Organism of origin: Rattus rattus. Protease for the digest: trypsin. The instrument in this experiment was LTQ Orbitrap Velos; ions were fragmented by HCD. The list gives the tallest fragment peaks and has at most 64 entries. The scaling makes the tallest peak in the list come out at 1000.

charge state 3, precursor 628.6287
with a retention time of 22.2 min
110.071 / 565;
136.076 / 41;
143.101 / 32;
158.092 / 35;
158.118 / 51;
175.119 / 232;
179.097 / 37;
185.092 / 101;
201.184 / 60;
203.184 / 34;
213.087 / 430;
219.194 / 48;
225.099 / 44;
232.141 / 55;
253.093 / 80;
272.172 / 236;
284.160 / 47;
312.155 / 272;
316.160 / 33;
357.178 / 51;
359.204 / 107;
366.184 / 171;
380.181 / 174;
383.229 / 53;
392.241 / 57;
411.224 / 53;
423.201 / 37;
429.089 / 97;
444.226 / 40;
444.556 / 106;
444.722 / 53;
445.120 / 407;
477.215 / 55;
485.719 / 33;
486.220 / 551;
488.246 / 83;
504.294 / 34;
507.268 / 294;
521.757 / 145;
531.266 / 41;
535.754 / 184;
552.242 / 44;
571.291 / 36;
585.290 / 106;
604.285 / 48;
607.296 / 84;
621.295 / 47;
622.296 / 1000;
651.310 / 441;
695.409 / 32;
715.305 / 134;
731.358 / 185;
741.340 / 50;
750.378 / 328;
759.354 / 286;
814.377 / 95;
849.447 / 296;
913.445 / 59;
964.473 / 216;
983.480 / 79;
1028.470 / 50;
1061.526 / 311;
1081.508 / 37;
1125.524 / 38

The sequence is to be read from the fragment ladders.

Taking the precursor at m/z 628.6287 with its charge of 3+, we get a neutral mass of 1882.864 Da.

y ladder from the C-terminus, baseline water + proton = 19.018:
y1 175.119: +156.101 = R
y3 423.201: +248.082 = a gap, perhaps M(+15.99) + T
y4 552.242: +129.041 = E
y5 715.305: +163.063 = Y
y6 814.377: +99.072 = V
y7 913.445: +99.068 = V
y8 1028.470: +115.025 = D
y9 1125.524: +97.054 = P
MH+ - last y ion: 758.35 = an unread stretch

b fragments, read from the N-terminus, starting with one proton (1.007):
b1 392.241: +391.234 = S with the terminal +304.21
b2 507.268: +115.027 = D
b3 622.296: +115.028 = D
b4 759.354: +137.058 = H

From these steps alone: [+304.2054]-SDDHPDVVYE(248.082 Da)R.

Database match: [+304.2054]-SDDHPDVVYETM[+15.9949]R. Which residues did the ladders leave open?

248.082 Da is TM[+15.9949], whose residues add up to 248.083.
Calculated mass 1882.867 Da; observed 1882.864 Da.

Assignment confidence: confident
Peak labels:
110.071  imm(H)
136.076  imm(Y)
158.092  y1-NH3
175.119  y1
185.092  internal PD-CO
213.087  internal PD
225.099  internal DH-CO
253.093  internal DH
312.155  internal PDV
359.204  y3-CH4SO
380.181  b4(2+)
392.241  b1
411.224  internal PDVV
423.201  y3
477.215  b6-H2O(2+)
486.220  b6(2+)
488.246  y4-CH4SO
507.268  b2
535.754  b7(2+)
552.242  y4
585.290  b8(2+)
604.285  b3-H2O
607.296  precursor-CH4SO(3+)
622.296  b3
651.310  y5-CH4SO
715.305  y5
731.358  a4
741.340  b4-H2O
750.378  y6-CH4SO
759.354  b4
814.377  y6
849.447  y7-CH4SO
913.445  y7
964.473  y8-CH4SO
1028.470  y8
1061.526  y9-CH4SO
1125.524  y9